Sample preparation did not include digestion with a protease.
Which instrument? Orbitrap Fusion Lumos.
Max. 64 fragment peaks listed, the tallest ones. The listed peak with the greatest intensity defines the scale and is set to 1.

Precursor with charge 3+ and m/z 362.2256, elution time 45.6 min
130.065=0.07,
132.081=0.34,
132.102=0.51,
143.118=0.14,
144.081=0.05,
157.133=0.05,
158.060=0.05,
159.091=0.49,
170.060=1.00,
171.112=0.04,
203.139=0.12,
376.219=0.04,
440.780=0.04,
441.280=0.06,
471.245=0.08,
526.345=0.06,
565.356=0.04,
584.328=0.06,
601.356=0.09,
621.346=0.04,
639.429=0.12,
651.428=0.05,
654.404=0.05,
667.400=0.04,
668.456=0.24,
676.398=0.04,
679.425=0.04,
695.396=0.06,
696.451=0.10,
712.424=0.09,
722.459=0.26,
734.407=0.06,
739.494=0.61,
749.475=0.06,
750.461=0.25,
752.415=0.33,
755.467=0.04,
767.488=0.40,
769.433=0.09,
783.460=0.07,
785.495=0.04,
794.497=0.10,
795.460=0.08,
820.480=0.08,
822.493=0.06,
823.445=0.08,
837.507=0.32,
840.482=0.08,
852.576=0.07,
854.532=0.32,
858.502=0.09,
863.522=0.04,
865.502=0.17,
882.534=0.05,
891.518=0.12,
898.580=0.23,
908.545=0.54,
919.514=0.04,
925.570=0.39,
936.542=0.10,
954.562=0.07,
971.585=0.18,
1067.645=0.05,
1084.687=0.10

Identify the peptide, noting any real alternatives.
WQRLKGLAL (99%)

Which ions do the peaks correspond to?
y1 132.102
immonium W 159.091
y2 203.139
b6-H2O²⁺ 376.219
y8-NH3²⁺ 441.280
b3 471.245
int(QRLK) 526.345
b4 584.328
b5-NH3 695.396
b5 712.424
b6-NH3 752.415
a7 854.532
b7-NH3 865.502
b7 882.534
y8 898.580
b8-NH3 936.542

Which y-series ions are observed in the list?
y1, y2 and y8.

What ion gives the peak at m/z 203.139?
m/z 203.139 = y2; the last 2 residues (AL), charge 1+.

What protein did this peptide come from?
Spectrin alpha chain, non-erythrocytic 1 (SPTAN1, Q13813), residues 237 to 245.

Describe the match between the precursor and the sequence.
The m/z should be 362.2257 in theory, so the error is -0.3 ppm.